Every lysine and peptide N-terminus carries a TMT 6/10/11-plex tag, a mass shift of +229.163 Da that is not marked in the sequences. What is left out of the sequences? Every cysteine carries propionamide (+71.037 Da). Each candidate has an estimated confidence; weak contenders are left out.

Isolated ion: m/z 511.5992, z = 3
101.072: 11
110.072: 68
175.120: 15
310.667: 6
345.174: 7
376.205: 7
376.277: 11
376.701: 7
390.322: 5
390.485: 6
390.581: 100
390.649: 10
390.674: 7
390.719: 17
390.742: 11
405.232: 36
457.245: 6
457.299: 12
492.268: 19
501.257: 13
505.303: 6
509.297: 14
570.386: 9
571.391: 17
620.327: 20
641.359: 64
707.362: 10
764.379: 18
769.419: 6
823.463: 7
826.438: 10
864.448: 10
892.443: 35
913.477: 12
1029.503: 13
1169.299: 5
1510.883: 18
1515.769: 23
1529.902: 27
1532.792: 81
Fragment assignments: 1532.792 -> parent, 110.072 -> immonium H, 641.359 -> y5, 405.232 -> y3, 892.443 -> b6, 620.327 -> b3, 492.268 -> b2, 764.379 -> b5, 175.120 -> y1, 1029.503 -> b7, 913.477 -> y8, 101.072 -> immonium Q, 707.362 -> b4, 826.438 -> y7, 864.448 -> a6, 376.701 -> y6-NH3++, 457.245 -> y8++, 769.419 -> y6
Candidate: DFQSGQHVMVR (very strong, 99%)
Mods: only the fixed ones | Mass error: -0.7 ppm | Explained intensity: 57% | Bond coverage: 8 of 10 | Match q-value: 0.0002 | Source protein: Vesicle-fusing ATPase (Nsf, P46460) | Residues: 28-38 | Observed mass: 1531.776 Da | Order not fixed by the main ion series: D1-F2, M9-V10

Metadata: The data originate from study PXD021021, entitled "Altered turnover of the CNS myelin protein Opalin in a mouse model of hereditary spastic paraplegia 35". Sampled organism(s): Mus musculus. Sample details: material: brain myelin; mixed conditions: wild type and FA2H knockout at 6, 13 and 17 months. Digestion enzyme: trypsin. MS used: LTQ Orbitrap Velos. Processing: isotope clusters collapsed and converted to charge 1; other peaks left as measured.